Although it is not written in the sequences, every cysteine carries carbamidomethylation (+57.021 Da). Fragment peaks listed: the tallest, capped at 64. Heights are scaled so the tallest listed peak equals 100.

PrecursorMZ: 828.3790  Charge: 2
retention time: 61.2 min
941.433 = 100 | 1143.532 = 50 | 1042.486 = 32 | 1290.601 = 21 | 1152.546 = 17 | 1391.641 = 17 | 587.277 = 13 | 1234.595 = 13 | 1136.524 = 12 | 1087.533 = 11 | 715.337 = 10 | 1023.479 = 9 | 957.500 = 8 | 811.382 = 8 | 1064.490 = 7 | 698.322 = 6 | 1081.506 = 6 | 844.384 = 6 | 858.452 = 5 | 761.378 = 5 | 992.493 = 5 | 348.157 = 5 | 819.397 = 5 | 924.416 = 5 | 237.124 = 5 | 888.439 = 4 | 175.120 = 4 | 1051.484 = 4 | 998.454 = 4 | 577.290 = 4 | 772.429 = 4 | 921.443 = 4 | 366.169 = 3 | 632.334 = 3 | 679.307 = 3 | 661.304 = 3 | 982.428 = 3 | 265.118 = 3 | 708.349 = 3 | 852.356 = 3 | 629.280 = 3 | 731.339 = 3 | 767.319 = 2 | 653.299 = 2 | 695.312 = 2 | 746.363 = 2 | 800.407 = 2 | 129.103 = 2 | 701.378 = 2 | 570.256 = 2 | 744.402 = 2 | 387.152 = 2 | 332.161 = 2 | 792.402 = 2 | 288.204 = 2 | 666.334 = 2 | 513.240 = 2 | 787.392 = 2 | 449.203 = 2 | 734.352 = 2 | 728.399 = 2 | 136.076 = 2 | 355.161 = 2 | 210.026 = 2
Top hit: TYTFTTPEQPAEDR
Estimated confidence: 90%
Modifications: none
Error: -2.4 ppm
Share of listed intensity explained: 61%
Bonds covered: 9 of 13
Protein match: SAG-related sequence SRS44 (BN1205_081610, B9QEX1)
Protein positions: 1126-1139
Organism: Toxoplasma gondii
Assignments:
941.433 = 100 = b8 | 1143.532 = 50 = y10 | 1042.486 = 32 = y9 | 1290.601 = 21 = y11 | 1152.546 = 17 = none | 1391.641 = 17 = y12 | 587.277 = 13 = y5 | 1234.595 = 13 = none | 1136.524 = 12 = none | 1087.533 = 11 = none | 715.337 = 10 = b6 | 1023.479 = 9 = none | 957.500 = 8 = none | 811.382 = 8 = none | 1064.490 = 7 = none | 698.322 = 6 = y6-NH3 | 1081.506 = 6 = none | 844.384 = 6 = y7 | 858.452 = 5 = none | 761.378 = 5 = none | 992.493 = 5 = none | 348.157 = 5 = b3-H2O | 819.397 = 5 = none | 924.416 = 5 = y8-NH3 | 237.124 = 5 = a2 | 888.439 = 4 = none | 175.120 = 4 = y1 | 1051.484 = 4 = b9-H2O | 998.454 = 4 = none | 577.290 = 4 = none | 772.429 = 4 = none | 921.443 = 4 = none | 366.169 = 3 = b3 | 632.334 = 3 = none | 679.307 = 3 = none | 661.304 = 3 = none | 982.428 = 3 = none | 265.118 = 3 = b2 | 708.349 = 3 = none | 852.356 = 3 = none | 629.280 = 3 = none | 731.339 = 3 = none | 767.319 = 2 = none | 653.299 = 2 = none | 695.312 = 2 = none | 746.363 = 2 = none | 800.407 = 2 = none | 129.103 = 2 = none | 701.378 = 2 = none | 570.256 = 2 = y5-NH3 | 744.402 = 2 = none | 387.152 = 2 = none | 332.161 = 2 = none | 792.402 = 2 = none | 288.204 = 2 = none | 666.334 = 2 = none | 513.240 = 2 = b4 | 787.392 = 2 = none | 449.203 = 2 = none | 734.352 = 2 = none | 728.399 = 2 = none | 136.076 = 2 = imm(Y) | 355.161 = 2 = int PEQ | 210.026 = 2 = none

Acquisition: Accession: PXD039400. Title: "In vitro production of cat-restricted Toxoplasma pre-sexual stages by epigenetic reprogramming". The study's record names Homo sapiens and Toxoplasma gondii RH. Recorded for this sample: strain: RH AP2XII-1 mAID / AP2XI-2 mAID; material: infected human foreskin fibroblast cells; genotype: AP2XII-1 and AP2XI-2 conditional double knockdown (auxin-inducible degron); treatment: indole-3-acetic acid (AP2 depletion); time: 48 h; medium: DMEM with 10% fetal bovine serum. Digestion: trypsin. The mass spectrometer was Q Exactive HF.